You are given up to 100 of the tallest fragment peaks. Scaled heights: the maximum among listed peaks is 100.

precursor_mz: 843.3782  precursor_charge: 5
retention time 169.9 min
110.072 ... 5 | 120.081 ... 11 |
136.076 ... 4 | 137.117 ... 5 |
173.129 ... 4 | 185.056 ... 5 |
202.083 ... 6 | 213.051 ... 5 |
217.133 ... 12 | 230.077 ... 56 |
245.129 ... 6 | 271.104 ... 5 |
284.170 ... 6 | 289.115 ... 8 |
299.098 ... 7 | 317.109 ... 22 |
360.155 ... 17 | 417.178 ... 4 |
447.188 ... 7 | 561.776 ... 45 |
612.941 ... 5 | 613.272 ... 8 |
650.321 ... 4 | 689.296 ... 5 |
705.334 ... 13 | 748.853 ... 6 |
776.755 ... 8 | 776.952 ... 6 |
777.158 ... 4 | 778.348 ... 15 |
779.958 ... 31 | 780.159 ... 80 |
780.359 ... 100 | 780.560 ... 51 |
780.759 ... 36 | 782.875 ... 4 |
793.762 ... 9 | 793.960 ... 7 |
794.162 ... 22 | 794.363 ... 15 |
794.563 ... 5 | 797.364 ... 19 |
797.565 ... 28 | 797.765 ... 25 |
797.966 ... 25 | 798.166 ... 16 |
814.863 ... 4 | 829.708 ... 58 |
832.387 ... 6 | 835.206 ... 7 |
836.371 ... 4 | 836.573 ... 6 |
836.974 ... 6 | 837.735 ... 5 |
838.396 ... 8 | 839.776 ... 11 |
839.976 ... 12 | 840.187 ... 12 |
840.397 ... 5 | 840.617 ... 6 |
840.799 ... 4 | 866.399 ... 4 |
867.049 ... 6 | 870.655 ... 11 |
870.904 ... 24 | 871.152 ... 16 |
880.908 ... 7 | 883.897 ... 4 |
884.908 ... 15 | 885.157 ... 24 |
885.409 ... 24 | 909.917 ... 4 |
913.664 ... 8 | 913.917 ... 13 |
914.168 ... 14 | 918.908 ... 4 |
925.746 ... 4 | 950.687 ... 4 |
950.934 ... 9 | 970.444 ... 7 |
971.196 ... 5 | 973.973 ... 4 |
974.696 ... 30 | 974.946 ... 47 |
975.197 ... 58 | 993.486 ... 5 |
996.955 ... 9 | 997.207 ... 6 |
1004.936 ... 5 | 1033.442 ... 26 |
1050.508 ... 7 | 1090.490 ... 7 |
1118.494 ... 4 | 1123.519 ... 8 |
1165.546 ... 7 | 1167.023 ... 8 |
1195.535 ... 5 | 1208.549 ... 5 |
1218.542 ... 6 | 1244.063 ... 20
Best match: DNSPFDGPGGNLAHAFQPGPGIGGDAHFDEDERWTNNFR with an M+1 precursor
Probability: 75%
Could also be: DNSPFDGPGGN[+0.9840]LAHAFQPGPGIGGDAHFDEDERWTNNFR - 10%; DNSPFDGPGGNLAHAFQ[+0.9840]PGPGIGGDAHFDEDERWTNNFR - 5%
Protein: Interstitial collagenase (MMP1, P03956) | Location: 170-208 | Precursor neutral mass: 4211.855 Da (M+1 peak)
Assigned peaks (first sequence): 780.359 = y36^5 2nd isotope, 780.159 = y36^5 isotope, 829.708 = y22^3, 230.077 = b2, 780.560 = y36^5 3rd isotope, 561.776 = y8^2, 779.958 = y36^5, 1033.442 = y17^2, 317.109 = b3, 1244.063 = y22^2, 797.364 = y21^3, 360.155 = int(PFD), 778.348 = y20^3, 839.976 = parent-NH3^5 isotope, 839.776 = parent-NH3^5, 120.081 = F immonium, 289.115 = a3, 1167.023 = y20^2, 613.272 = y14^3 isotope, 299.098 = b3-H2O, 447.188 = int(SPFD), 202.083 = a2, 110.072 = H immonium, 612.941 = y14^3, 213.051 = b2-NH3, 1004.936 = y16^2, 689.296 = y17^3, 1195.535 = y21^2, 918.908 = y14^2, 814.863 = y12^2, 1118.494 = y19^2, 417.178 = int(PFDG)

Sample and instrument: Sample: Homo sapiens. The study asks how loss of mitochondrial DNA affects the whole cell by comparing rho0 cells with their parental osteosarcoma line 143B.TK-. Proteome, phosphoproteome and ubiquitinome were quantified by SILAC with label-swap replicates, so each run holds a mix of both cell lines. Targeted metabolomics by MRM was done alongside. Proteins were subjected to digestion with trypsin. Fragmentation = HCD.